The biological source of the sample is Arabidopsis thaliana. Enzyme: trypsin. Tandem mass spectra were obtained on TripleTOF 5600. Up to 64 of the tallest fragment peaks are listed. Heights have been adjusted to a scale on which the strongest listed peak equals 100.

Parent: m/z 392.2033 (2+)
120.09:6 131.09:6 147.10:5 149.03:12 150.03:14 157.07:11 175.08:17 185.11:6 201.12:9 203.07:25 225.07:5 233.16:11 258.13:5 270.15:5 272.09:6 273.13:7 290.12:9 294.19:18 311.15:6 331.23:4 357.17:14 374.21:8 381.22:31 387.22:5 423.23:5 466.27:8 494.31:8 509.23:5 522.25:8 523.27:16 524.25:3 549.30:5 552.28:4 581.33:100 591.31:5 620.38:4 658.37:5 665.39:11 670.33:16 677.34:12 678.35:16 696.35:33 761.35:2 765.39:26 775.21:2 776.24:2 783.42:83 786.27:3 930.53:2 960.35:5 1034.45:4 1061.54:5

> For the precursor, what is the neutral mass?
With 1.00728 as the proton mass, (m/z − 1.00728) × 2 = 782.392 Da.

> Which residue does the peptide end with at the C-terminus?
Lysine, symbol K.

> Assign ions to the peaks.
y2: 294.19
y3: 381.22
y4: 494.31
y5: 581.33
y6: 696.35
b2: 203.07
y6-H2O: 678.35
b3-H2O: 272.09

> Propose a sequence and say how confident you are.
SDSLSFK
Assignment confidence: probable

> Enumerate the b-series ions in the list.
b2.

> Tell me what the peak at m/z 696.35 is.
The peak at m/z 696.35 is the ion y6, which here means the last 6 residues (DSLSFK), charge 1+.

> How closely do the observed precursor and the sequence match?
Computed m/z 392.1978, giving +14.0 ppm error.